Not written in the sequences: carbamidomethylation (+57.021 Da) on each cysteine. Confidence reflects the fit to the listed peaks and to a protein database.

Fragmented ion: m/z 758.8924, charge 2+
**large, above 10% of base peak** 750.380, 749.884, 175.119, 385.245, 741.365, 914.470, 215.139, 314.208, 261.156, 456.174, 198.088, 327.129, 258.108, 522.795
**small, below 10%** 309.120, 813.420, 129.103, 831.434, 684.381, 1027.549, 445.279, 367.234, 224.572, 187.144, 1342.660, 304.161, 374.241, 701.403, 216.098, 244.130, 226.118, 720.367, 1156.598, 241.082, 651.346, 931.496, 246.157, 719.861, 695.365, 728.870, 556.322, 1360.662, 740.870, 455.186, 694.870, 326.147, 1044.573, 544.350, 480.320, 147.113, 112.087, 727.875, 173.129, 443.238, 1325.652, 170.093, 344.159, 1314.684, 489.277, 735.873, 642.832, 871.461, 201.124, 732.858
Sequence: QSQELTEQLRER (0.99)
Mods: none
Share of listed intensity explained: 63%
Taxon: Streptomyces peucetius
Order not fixed by the main ion series: Q1-S2, T6-E7, Q8-R10
Interpreted peaks: 750.380 prec-NH3++ | 749.884 prec-H2O++ | 175.119 y1 | 914.470 y7-NH3 | 215.139 int LT | 456.174 b4-NH3 | 198.088 b2-H2O | 327.129 b3-NH3 | 258.108 int QE | 522.795 y8++ | 813.420 y6-NH3 | 684.381 y5-NH3 | 1027.549 y8-NH3 | 187.144 int LT-CO | 1342.660 b11 | 304.161 y2 | 701.403 y5 | 216.098 b2 | 1156.598 y9-NH3 | 651.346 y10++ | 931.496 y7 | 556.322 y4-NH3 | 455.186 b4-H2O | 326.147 b3-H2O | 1044.573 y8 | 112.087 immonium R-NH3 | 443.238 y3-NH3 | 344.159 b3 | 642.832 y10-NH3++

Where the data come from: The sample material stems from Streptomyces peucetius subsp. caesius. The enzyme used for digestion was trypsin. Fragmentation: HCD; instrument: Q Exactive HF.